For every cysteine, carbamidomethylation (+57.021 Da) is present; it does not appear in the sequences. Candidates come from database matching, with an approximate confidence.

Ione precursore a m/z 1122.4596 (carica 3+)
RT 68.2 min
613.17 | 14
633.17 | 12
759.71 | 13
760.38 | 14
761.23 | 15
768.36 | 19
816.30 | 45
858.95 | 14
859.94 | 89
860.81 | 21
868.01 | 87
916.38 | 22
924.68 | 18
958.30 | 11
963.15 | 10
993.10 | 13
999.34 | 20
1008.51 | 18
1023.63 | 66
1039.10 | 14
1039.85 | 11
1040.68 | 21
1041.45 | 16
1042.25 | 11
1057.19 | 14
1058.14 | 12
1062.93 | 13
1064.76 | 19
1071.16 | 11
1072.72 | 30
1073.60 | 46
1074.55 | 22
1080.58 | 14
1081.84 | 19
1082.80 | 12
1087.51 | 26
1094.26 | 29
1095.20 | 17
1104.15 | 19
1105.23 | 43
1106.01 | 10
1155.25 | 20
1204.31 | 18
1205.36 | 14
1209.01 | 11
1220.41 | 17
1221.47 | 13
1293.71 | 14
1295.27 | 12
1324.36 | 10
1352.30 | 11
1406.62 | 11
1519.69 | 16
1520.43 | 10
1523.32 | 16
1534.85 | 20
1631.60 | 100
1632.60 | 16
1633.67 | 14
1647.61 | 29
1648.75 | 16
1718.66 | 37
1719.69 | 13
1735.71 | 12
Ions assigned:
633.17  y7
761.23  y9
859.94  y18(2+)
916.38  y19(2+)
958.30  b7
1008.51  b17(2+)
1057.19  b8
1058.14  b8 iso1
1073.60  y22(2+)
1155.25  y23(2+)
1220.41  b9
1647.61  b13
1648.75  b13 iso1
1718.66  y18
1719.69  y18 iso1
Peptide candidates:
* [+42.0106]-M[+15.9949]EDEEHEVYGQEIPVDGEDVDMGAGGDDAAK | 80%
* [+42.0106]-MEDEEHEVYGQEIPVDGEDVDM[+15.9949]GAGGDDAAK | 5%
The peaks do not settle the modification site.
Measured neutral mass: 3364.357 Da

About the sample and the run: Enzymatic digestion was performed using trypsin. Frag. method: CID. MS2 resolution: low (0.5 m/z tolerance).